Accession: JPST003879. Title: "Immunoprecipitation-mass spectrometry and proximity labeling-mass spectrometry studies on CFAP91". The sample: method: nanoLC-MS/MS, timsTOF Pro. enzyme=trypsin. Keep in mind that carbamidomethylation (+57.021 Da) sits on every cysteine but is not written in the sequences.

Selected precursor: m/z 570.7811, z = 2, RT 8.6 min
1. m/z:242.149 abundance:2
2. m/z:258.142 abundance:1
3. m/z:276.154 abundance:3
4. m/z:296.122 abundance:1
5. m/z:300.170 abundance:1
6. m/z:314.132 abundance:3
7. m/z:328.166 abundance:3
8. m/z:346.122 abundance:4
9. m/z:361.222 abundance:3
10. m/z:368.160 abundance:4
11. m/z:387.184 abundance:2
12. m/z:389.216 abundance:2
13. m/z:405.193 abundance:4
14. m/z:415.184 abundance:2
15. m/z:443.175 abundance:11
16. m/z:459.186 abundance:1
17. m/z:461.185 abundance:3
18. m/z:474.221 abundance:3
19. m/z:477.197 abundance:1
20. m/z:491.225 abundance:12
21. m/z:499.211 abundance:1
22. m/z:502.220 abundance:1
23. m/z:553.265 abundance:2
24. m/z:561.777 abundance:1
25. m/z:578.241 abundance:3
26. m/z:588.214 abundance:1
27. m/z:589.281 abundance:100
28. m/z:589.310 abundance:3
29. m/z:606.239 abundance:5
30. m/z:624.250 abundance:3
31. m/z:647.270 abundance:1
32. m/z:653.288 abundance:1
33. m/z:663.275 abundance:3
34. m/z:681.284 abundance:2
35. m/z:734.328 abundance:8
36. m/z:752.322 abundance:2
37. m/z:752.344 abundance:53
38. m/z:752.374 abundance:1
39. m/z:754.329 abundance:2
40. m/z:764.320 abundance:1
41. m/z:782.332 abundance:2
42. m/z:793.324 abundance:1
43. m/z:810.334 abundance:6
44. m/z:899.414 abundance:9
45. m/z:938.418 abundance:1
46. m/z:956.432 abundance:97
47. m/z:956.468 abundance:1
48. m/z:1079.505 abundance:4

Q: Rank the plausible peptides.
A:
- AIGFYPSEEK (0.99)

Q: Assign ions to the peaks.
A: b3 = 242.15 | y2-H2O = 258.14 | y2 = 276.15 | internal PSE-H2O = 296.12 | internal PSE = 314.13 | internal SEE = 346.12 | a4 = 361.22 | y6-NH3 2+ = 368.16 | y3-H2O = 387.18 | b4 = 389.22 | y3 = 405.19 | internal PSEE = 443.18 | y4-H2O = 474.22 | internal YPSE = 477.20 | precursor-H2O 2+ = 561.78 | y5 = 589.28 | y6-H2O = 734.33 | y6 = 752.34 | y7 = 899.41 | y8-H2O = 938.42 | y8 = 956.43

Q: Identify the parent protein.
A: Cilia- and flagella-associated protein 251 (Cfap251, E9Q743), residues 1143 to 1152.

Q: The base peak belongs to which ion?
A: Identity of m/z 589.281: y5 - the last 5 residues (PSEEK), charge 1+.

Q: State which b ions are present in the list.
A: b3 and b4.

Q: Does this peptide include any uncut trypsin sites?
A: Missed sites: 0.